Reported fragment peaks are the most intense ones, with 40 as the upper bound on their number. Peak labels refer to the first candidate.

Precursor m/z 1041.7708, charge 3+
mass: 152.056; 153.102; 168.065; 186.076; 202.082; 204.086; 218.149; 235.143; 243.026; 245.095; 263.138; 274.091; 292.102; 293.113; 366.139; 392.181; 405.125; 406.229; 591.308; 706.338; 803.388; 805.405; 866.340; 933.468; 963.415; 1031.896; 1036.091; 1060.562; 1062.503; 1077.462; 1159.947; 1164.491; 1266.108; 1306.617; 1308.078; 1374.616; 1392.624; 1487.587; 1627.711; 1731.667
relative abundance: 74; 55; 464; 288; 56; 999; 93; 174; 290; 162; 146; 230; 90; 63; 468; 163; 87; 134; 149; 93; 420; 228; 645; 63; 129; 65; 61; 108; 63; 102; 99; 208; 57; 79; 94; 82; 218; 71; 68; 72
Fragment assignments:
| m/z | ion |
|---|---|
| 866.34 | y15^2+ |
| 803.39 | y8 |
| 805.41 | b7 |
| 1392.62 | b12 |
| 1164.49 | y11 |
| 235.14 | a2 |
| 392.18 | b3 |
| 245.10 | internal PM(ox) |
| 591.31 | y6 |
| 263.14 | b2 |
| 406.23 | y4 |
| 963.42 | y9 |
| 1077.46 | y10 |
| 1159.95 | y20^2+ |
| 218.15 | y2 |
| 706.34 | b6 |
| 405.13 | internal PM(ox)C(cam) |
| 1374.62 | b12-18 |
| 1731.67 | y15 |
| 1487.59 | y13 |
| 1062.50 | b9 |
| 933.47 | b8 |
| 293.11 | internal YE |
| 1036.09 | precursor-17^3+ |
| 202.08 | internal SN |
Best match: VYELSNVQEDSQPM(ox)C(cam)YSNC(cam)PDGQSTAK (99%)
Molecular formula: C127H195N35O51S3
Error: +0.1 ppm
Intensity explained: 52%
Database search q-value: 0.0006
Order not fixed by the main ion series: V1-Y2, L4-N6, D10-Q12, P13-M14, C15-Y16, P20-D21, G22-Q23, S24-T25, A26-K27

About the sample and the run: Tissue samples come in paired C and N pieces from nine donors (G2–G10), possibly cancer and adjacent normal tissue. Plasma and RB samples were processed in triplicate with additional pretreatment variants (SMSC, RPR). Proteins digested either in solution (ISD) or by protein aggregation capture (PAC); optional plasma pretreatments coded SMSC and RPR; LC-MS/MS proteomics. Digested with trypsin. Tandem mass spectra were obtained by HCD.